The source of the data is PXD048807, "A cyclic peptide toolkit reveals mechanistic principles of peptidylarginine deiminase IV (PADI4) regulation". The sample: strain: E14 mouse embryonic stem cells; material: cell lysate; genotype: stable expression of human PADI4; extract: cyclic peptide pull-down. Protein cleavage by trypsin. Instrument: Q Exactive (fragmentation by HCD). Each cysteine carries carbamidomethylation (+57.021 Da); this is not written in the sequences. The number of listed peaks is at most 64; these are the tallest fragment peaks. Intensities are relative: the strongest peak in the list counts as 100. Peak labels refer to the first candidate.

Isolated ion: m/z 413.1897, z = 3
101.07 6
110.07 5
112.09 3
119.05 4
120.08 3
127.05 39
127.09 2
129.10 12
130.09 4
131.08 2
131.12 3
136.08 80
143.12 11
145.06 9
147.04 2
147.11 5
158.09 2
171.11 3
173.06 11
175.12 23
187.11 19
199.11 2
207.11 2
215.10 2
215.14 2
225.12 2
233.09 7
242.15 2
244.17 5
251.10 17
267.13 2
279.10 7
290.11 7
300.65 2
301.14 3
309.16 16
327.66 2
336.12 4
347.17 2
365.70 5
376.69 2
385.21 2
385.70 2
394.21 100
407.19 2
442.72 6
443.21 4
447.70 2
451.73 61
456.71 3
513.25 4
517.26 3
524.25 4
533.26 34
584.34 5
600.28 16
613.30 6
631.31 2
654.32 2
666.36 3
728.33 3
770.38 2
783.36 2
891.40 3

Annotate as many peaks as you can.
mz,ion
112.09,imm. R-17
136.08,imm. Y
143.12,internal-GI-28
145.06,a(2)
158.09,y(1)-17
171.11,internal-GI
173.06,b(2)
175.12,y(1)
251.10,internal-DY-28
279.10,internal-DY
300.65,y(6)-17^2
309.16,y(6)^2
336.12,b(3)
347.17,y(3)
365.70,y(7)^2
385.21,y(8)-18^2
385.70,y(8)-17^2
394.21,y(8)^2
407.19,precursor-18^3
442.72,y(9)-18^2
443.21,y(9)-17^2
451.73,y(9)^2
524.25,y(10)-18^2
533.26,y(10)^2
600.28,y(6)-17
770.38,y(8)-17
891.40,b(9)

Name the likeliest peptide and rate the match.
GDYDGIGGRGDR
Confidence in the match: 99%

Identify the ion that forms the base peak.
The identity of the m/z 394.21 peak is y(8)^2: the last 8 residues (GIGGRGDR), charge 2+.

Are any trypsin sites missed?
1, C-terminal to R9.